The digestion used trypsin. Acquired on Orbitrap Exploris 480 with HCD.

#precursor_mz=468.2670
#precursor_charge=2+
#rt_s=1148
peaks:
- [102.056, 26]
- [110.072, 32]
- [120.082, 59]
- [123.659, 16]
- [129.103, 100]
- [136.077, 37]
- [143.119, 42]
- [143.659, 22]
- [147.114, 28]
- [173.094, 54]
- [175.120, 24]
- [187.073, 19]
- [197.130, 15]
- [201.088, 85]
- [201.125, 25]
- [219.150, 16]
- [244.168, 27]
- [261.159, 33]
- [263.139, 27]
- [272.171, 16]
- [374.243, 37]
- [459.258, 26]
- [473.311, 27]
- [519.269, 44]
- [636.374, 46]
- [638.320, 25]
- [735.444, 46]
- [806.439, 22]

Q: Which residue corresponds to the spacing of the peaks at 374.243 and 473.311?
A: Observed 99.068, residue mass 99.068, matched to valine (V).

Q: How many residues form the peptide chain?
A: Length: 8 residues.

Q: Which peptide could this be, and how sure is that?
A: {"AEVYVLNK": "99%"}

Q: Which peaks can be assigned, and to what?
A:
- 102.06: imm E
- 129.10: y1-18
- 136.08: imm Y
- 147.11: y1
- 173.09: a2
- 201.09: b2
- 261.16: y2
- 263.14: internal VY
- 374.24: y3
- 459.26: precursor-18^2
- 473.31: y4
- 636.37: y5
- 735.44: y6

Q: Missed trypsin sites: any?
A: It has none.